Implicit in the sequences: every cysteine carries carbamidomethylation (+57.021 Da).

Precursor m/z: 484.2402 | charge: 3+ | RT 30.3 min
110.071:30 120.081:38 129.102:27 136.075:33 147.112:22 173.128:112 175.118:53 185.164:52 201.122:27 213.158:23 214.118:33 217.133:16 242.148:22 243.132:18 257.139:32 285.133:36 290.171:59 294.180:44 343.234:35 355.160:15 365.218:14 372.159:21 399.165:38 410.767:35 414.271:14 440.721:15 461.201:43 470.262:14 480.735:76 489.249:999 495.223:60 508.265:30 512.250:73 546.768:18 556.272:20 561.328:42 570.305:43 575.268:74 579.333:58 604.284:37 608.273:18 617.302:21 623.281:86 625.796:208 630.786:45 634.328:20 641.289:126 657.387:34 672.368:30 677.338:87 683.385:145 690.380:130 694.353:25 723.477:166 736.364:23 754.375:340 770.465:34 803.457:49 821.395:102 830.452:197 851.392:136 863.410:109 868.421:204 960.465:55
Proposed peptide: SLTGDPWDTFRR
Probability: 0.99
Other possibilities: nothing close
Mods: none
Formula: C64H95N19O20
Theoretical neutral mass: 1449.7001 Da
Precursor mass error: -0.9 ppm
Matched intensity: 43%
Bonds covered: 8 of 11
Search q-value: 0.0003
Residues the ladder does not order: S1-L2, T9-R11
Ions assigned:
110.071 30 unknown
120.081 38 imm F
129.102 27 unknown
136.075 33 unknown
147.112 22 unknown
173.128 112 a2
175.118 53 y1
185.164 52 unknown
201.122 27 b2
213.158 23 unknown
214.118 33 unknown
217.133 16 unknown
242.148 22 unknown
243.132 18 unknown
257.139 32 unknown
285.133 36 unknown
290.171 59 y4(2+)
294.180 44 unknown
343.234 35 unknown
355.160 15 unknown
365.218 14 unknown
372.159 21 unknown
399.165 38 DPW internal
410.767 35 unknown
414.271 14 unknown
440.721 15 y6(2+)
461.201 43 unknown
470.262 14 unknown
480.735 76 y7-NH3(2+)
489.249 999 y7(2+)
495.223 60 unknown
508.265 30 unknown
512.250 73 unknown
546.768 18 y8(2+)
556.272 20 unknown
561.328 42 y4-H2O
570.305 43 unknown
575.268 74 y9(2+)
579.333 58 y4
604.284 37 unknown
608.273 18 unknown
617.302 21 unknown
623.281 86 unknown
625.796 208 y10(2+)
630.786 45 unknown
634.328 20 unknown
641.289 126 unknown
657.387 34 unknown
672.368 30 unknown
677.338 87 y5-NH3
683.385 145 unknown
690.380 130 unknown
694.353 25 y5
723.477 166 unknown
736.364 23 unknown
754.375 340 unknown
770.465 34 unknown
803.457 49 unknown
821.395 102 unknown
830.452 197 unknown
851.392 136 unknown
863.410 109 y6-NH3
868.421 204 unknown
960.465 55 y7-NH3

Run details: Species of origin: Polytomella sp. SAG 198.80. Recorded for this sample: strain: SAG 198.80; material: cells; medium: HBP medium with butyrate (1 gC/L); time: exponential growth phase. The digestion used trypsin. Measurements were performed with Q Exactive HF as the instrument.